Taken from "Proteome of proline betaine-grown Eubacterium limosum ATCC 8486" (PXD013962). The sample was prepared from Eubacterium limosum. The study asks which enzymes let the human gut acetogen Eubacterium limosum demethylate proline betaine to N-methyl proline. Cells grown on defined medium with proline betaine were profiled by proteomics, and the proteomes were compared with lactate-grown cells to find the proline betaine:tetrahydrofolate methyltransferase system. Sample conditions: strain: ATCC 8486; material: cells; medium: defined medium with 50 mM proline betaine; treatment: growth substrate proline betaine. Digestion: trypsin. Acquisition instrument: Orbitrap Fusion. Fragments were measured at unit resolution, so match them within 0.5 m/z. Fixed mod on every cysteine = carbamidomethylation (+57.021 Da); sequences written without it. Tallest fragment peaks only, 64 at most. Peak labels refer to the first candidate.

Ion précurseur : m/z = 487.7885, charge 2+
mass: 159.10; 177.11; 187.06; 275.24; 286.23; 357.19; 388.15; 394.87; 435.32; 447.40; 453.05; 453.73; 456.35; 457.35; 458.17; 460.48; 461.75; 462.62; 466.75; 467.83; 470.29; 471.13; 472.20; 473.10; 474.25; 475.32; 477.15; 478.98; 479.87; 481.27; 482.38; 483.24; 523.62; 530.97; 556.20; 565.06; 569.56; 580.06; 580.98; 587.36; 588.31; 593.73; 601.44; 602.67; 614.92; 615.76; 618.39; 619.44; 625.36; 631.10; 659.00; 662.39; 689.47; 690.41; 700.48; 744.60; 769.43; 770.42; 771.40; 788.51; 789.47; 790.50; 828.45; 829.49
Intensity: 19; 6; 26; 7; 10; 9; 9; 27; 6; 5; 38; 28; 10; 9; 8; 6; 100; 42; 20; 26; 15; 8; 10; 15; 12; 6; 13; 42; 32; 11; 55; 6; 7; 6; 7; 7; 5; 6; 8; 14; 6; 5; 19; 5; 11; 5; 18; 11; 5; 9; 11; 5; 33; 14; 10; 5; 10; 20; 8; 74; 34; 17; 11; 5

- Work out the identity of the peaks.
  275.24: y2, 388.15: y3, 618.39: y5, 689.47: y6, 788.51: y7, 394.87: y7²⁺, 187.06: b2, 286.23: b3, 357.19: b4, 587.36: b6, 700.48: b7, 828.45: b8, 159.10: a2, 470.29: b5-H2O or y4-NH3, 478.98: parent-H2O²⁺, 588.31: b6 iso1, 690.41: y6 iso1, 789.47: y7 iso1, 829.49: b8 iso1

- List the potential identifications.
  {"SVVAMVLQK": "secure"}

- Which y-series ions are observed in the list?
  y2, y3, y5, y6 and y7.

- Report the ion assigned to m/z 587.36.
  m/z 587.36 is assigned as b6, that is, the first 6 residues (SVVAMV), charge 1+.

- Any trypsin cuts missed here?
  Zero missed sites.

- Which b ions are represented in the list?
  b2, b3, b4, b6, b7 and b8.